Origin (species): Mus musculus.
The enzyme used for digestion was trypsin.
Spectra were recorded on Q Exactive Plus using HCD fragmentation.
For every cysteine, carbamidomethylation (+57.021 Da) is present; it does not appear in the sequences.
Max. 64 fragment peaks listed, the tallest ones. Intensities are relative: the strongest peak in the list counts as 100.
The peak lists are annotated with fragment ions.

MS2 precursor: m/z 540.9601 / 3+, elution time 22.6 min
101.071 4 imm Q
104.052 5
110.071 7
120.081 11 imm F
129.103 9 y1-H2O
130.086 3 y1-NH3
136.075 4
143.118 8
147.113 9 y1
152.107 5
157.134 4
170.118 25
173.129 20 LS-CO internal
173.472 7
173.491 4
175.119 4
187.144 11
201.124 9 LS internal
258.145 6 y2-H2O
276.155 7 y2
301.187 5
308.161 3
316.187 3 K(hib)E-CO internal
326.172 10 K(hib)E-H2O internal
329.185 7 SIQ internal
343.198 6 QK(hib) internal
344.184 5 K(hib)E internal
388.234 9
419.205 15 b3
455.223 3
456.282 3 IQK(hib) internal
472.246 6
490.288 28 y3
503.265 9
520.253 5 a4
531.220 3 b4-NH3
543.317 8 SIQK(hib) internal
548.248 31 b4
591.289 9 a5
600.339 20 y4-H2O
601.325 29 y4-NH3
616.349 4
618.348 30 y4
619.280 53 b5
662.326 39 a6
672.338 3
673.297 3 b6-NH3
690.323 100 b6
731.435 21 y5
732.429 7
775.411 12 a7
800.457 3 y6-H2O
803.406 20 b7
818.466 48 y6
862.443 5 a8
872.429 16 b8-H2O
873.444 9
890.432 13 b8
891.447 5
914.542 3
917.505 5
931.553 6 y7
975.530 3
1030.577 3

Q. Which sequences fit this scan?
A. RFDEAALSIQK(hib)EK - 90%